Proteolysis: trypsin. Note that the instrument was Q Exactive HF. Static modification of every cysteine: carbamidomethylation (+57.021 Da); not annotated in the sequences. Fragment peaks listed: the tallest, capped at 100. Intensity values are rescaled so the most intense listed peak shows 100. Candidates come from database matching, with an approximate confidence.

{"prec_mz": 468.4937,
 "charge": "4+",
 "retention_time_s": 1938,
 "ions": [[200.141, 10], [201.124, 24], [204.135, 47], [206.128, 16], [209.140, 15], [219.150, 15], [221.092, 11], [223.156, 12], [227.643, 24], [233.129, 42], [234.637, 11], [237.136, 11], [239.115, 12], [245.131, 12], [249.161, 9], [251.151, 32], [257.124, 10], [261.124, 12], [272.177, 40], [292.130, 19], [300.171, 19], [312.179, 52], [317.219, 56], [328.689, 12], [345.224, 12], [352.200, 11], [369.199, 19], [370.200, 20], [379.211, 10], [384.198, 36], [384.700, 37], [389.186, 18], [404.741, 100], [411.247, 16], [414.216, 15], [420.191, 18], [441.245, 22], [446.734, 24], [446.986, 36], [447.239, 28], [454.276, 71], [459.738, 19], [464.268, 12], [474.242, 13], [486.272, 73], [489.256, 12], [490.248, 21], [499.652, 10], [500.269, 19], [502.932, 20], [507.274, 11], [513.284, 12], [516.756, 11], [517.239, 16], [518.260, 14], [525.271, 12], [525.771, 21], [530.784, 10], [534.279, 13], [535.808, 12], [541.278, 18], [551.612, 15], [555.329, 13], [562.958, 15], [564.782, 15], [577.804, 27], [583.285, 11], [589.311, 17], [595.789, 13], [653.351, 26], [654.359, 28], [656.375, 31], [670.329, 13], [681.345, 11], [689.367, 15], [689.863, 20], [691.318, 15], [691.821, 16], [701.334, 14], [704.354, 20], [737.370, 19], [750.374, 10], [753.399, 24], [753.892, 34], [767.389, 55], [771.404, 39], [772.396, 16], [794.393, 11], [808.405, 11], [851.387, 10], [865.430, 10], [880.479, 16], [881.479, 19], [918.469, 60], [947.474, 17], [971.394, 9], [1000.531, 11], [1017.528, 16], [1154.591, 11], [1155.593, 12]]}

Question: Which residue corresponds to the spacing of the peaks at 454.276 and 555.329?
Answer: Here the gap is 101.053, a match for threonine (T) with its residue mass of 101.048.

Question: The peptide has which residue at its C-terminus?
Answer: Lysine, symbol K.

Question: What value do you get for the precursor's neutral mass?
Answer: 1869.946 Da, obtained as 4 × (m/z − 1.00728).

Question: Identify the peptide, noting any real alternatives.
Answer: SPYQQIHVFDTTHLGK
Match probability: 0.99

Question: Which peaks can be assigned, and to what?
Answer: {"y2": 204.135, "y3": 317.219, "y4": 454.276, "y4(2+)": 227.643, "y5": 555.329, "y6": 656.375, "y6(2+)": 328.689, "y7": 771.404, "y8": 918.469, "y8(2+)": 459.738, "y9": 1017.528, "y10": 1154.591, "y10(2+)": 577.804, "y14(3+)": 562.958, "y15(4+)": 446.734, "y7-18": 753.399, "y9-18(2+)": 500.269, "y12-18(2+)": 689.367, "y12-17(2+)": 689.863, "y13-17(2+)": 753.892, "internal-THL": 352.200, "internal-QIH": 379.211, "internal-PYQ": 389.186, "internal-YQQ": 420.191, "internal-PYQQ": 517.239, "y15(4+)+i": 446.986, "y15(4+)+2i": 447.239, "y10+i": 1155.593}
Probably co-isolated: GYIWINGHNLGR, charge 3, m/z 467.25; its peaks: b2 221.092, y3 345.224, y6 653.351, y7 767.389, y8 880.479